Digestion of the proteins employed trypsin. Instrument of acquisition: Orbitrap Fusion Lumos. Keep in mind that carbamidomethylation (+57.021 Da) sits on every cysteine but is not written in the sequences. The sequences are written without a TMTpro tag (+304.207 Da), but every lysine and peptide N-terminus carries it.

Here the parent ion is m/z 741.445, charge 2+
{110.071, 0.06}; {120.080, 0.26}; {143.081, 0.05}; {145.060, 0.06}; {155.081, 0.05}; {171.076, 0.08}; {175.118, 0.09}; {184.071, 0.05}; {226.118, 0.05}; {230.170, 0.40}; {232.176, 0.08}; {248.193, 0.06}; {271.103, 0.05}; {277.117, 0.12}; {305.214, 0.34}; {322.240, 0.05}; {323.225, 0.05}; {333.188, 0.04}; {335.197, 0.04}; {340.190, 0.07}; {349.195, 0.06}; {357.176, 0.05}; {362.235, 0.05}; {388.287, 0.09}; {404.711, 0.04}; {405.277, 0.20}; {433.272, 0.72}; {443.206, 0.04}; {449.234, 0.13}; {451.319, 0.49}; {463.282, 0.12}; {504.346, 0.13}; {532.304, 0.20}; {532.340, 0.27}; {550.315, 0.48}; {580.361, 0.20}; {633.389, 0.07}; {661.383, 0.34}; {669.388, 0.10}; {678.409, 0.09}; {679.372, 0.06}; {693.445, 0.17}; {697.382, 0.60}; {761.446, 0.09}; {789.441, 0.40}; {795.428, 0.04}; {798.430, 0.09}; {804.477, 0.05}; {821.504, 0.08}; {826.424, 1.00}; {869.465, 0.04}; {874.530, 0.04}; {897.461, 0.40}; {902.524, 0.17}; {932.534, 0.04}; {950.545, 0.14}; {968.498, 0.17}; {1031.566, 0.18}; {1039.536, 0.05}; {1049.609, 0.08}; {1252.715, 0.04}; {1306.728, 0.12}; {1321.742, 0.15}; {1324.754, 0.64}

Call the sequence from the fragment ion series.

Taking the precursor at m/z 741.445 with its charge of 2+, we get a neutral mass of 1480.875 Da.

Stepping through the y ions from the C-terminus, beginning from water plus a proton (19.018):
y1 451.319: +432.301 = K(+304.21)
y2 580.361: +129.042 = E
y3 693.445: +113.084 = L/I
y4 821.504: +128.059 = Q
y5 950.545: +129.041 = E
y6 1049.609: +99.064 = V
Step from the final y ion to the whole peptide (MH+): 432.27 = Q with the terminal +304.21

The b-ion series, read from the N-terminus, with a start of 1.007 (one proton):
b1 433.272: +432.265 = Q with the terminal +304.21
b2 532.340: +99.068 = V
b3 661.383: +129.043 = E
b4 789.441: +128.058 = Q
b5 902.524: +113.083 = L/I
b6 1031.566: +129.042 = E
MH+ minus water minus the last b ion: 432.31 = K(+304.21)

The matching peptide is QVEQLEK; 1480.875 Da is its calculated mass. Note that the steps do not separate L from I.

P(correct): 99%
Annotation: {"451.319": "y1+ +K", "580.361": "y2+ +E", "693.445": "y3+ +L", "821.504": "y4+ +Q", "950.545": "y5+ +E", "1049.609": "y6+ +V", "433.272": "b1+ +Q", "532.340": "b2+ +V", "661.383": "b3+ +E", "789.441": "b4+ +Q", "902.524": "b5+ +L", "1031.566": "b6+ +E", "804.477": "y4-NH3+", "932.534": "y5-H2O+", "405.277": "a1+", "504.346": "a2+", "633.389": "a3+", "761.446": "a4+", "874.530": "a5+", "357.176": "internal-VEQ", "305.214": "cleaved tag"}